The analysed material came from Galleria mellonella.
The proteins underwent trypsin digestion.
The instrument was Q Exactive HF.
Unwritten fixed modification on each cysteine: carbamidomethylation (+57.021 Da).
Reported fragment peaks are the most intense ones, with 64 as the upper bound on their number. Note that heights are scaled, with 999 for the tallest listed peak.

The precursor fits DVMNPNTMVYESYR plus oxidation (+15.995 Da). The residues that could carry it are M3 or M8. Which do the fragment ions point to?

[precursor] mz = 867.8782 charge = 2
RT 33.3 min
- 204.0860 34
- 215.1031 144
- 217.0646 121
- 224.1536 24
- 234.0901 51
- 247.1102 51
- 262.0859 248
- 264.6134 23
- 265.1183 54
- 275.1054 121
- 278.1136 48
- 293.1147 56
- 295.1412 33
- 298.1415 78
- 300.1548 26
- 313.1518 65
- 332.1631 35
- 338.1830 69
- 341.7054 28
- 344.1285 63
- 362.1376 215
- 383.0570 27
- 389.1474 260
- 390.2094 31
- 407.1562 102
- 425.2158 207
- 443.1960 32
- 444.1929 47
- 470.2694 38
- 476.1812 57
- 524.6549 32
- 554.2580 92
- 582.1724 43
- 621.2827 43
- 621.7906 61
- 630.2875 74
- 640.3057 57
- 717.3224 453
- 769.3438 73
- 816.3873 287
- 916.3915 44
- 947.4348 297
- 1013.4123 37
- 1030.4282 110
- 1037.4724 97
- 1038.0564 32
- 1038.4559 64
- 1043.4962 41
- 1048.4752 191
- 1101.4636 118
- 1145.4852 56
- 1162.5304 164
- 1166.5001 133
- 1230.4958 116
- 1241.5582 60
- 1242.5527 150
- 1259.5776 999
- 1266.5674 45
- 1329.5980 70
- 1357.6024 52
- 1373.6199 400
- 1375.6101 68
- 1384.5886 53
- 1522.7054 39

M3 is the modified position, so the peptide reads DVM(ox)NPNTMVYESYR. Placement on M3 fits y7 at 947.4348, y10 at 1259.5776 and y11 at 1373.6199; placement on M8 does not.

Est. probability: 99%
Labelled peaks: 1259.5776 is y10, 717.3224 is y5, 1373.6199 is y11, 947.4348 is y7, 816.3873 is y6, 262.0859 is internal M(ox)N, 362.1376 is b3, 425.2158 is y3, 1048.4752 is y8, 1162.5304 is y9, 1242.5527 is y10-NH3, 215.1031 is b2, 275.1054 is internal YE-H2O, 554.2580 is y4, 298.1415 is b3-CH4SO, 630.2875 is y10++, 338.1830 is y2, 313.1518 is internal PNT, 344.1285 is b3-H2O, 1241.5582 is y10-H2O, 476.1812 is b4, 293.1147 is internal YE, 1145.4852 is y9-NH3, 265.1183 is internal YE-CO, 234.0901 is internal M(ox)N-CO, 247.1102 is internal VM(ox), 444.1929 is internal PNTM, 621.2827 is y10-H2O++, 332.1631 is internal TMV, 295.1412 is internal PNT-H2O